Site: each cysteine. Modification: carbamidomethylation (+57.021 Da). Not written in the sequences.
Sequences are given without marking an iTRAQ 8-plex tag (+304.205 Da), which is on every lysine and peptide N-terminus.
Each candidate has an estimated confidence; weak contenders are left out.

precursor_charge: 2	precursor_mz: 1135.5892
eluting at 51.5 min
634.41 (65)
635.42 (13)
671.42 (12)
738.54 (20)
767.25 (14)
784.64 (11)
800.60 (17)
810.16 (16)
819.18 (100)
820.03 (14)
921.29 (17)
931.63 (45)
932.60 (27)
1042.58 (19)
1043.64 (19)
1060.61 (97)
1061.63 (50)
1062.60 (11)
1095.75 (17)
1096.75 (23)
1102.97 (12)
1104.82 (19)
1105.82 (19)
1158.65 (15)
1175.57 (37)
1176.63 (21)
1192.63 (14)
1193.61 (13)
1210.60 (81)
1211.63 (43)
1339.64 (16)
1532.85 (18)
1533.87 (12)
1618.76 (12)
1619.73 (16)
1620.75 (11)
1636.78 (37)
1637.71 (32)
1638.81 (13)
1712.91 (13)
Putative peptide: TLDSW(diox)RDEFLIQASPR
Confidence: 0.85
Other candidates: none of these - 0.15
Modifications: dioxidation on W5
Calculated mass: 2269.1646 Da
Bond coverage: 7 of 15
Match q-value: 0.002
Observed mass: 2269.164 Da
Interpreted peaks:
b3 634.41
b3 isotope 635.42
y6 671.42
y7 784.64
b10++ 800.60
y13-H2O++ 810.16
y13++ 819.18
y8 931.63
y8 isotope 932.60
y9-H2O 1042.58
y9 1060.61
y9 isotope 1061.63
b6 1095.75
y10-NH3 1158.65
y10 1175.57
y10 isotope 1176.63
b7-H2O 1192.63
b7 1210.60
b7 isotope 1211.63
b8 1339.64
y12-NH3 1532.85
y12-NH3 isotope 1533.87
y13-H2O 1618.76
y13-NH3 1619.73
y13-NH3 isotope 1620.75
y13 1636.78
y13 isotope 1637.71
b11 1712.91

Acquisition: Species: Rattus rattus. The sample: material: INS-1E insulinoma cells; strain: INS-1E. The proteins underwent trypsin digestion. Acquisition: CID on LTQ Orbitrap Velos. Expect fragment mass errors of up to 0.5 m/z.